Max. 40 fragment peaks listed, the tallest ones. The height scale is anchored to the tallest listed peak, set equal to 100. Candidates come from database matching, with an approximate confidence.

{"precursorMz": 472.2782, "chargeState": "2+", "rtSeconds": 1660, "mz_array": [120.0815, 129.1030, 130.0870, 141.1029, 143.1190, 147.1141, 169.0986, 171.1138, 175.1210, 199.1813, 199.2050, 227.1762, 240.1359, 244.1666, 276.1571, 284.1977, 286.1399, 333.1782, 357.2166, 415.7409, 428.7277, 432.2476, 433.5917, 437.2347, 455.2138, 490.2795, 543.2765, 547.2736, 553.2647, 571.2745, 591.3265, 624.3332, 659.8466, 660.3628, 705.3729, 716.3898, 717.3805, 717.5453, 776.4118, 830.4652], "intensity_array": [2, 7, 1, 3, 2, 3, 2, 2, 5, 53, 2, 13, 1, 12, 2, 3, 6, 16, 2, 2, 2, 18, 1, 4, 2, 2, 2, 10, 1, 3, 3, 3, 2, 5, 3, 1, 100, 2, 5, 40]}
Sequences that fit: {"ILGLDVGEK": 0.99}
Theoretical neutral mass: 942.5386 Da
Precursor error: +3.4 ppm
Explained intensity: 81%
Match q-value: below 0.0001
Measured neutral mass: 942.542 Da
Residues whose order the peaks leave open: none
Labelled peaks:
m/z 129.1030: y1-H2O
m/z 130.0870: y1-NH3
m/z 143.1190: internal LG-CO
m/z 147.1141: y1
m/z 171.1138: internal LG
m/z 199.1813: a2
m/z 227.1762: b2
m/z 276.1571: y2
m/z 284.1977: b3
m/z 286.1399: internal GLD
m/z 333.1782: y3
m/z 415.7409: y8++
m/z 432.2476: y4
m/z 547.2736: y5
m/z 660.3628: y6
m/z 717.3805: y7
m/z 830.4652: y8

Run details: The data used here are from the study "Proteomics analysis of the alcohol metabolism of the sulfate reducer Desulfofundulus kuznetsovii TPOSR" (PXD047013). Taxon: Desulfofundulus sp. TPOSR. The sample: strain: TPOSR (DSM 110707); genome: GCF_011393055.1; material: cells; treatment: lactate (20 mM) as electron donor; time: mid-exponential phase. Proteins were cut into peptides with trypsin. Data were collected with HCD fragmentation on Orbitrap Exploris 480.